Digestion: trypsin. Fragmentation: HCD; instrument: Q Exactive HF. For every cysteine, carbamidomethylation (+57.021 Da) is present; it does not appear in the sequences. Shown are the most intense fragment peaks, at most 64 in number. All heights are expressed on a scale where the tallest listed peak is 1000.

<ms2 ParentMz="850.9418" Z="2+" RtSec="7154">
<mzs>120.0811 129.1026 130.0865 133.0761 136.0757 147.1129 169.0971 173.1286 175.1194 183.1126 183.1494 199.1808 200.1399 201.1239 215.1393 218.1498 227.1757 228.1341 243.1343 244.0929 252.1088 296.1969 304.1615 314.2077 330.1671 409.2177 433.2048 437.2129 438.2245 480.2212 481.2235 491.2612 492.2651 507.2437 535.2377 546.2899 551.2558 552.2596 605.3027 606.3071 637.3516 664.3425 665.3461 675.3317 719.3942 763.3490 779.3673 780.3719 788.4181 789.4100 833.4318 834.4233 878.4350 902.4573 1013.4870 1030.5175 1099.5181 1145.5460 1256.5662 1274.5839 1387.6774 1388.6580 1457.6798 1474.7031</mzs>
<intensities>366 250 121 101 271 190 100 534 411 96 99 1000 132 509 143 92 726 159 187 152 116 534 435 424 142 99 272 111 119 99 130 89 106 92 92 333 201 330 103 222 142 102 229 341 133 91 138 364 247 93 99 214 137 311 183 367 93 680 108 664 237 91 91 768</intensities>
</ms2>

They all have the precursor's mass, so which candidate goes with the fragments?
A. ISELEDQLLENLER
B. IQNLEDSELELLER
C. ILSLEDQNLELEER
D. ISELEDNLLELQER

Answer: C

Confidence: high, 99%
Peaks accounted for:
* 173.1286 = int LS-28
* 175.1194 = y1
* 183.1126 = int LS-18
* 199.1808 = a2
* 200.1399 = int NL-28
* 201.1239 = int LS
* 215.1393 = int LE-28
* 227.1757 = b2
* 228.1341 = int NL
* 243.1343 = int LE
* 244.0929 = int DQ
* 296.1969 = b3-18
* 304.1615 = y2
* 314.2077 = b3
* 330.1671 = int SLE
* 433.2048 = y3
* 507.2437 = y8-17^2
* 546.2899 = y4
* 675.3317 = y5
* 788.4181 = y6
* 902.4573 = y7
* 1013.4870 = y8-17
* 1030.5175 = y8
* 1145.5460 = y9
* 1256.5662 = y10-18
* 1274.5839 = y10
* 1387.6774 = y11
* 1457.6798 = y12-17
* 1474.7031 = y12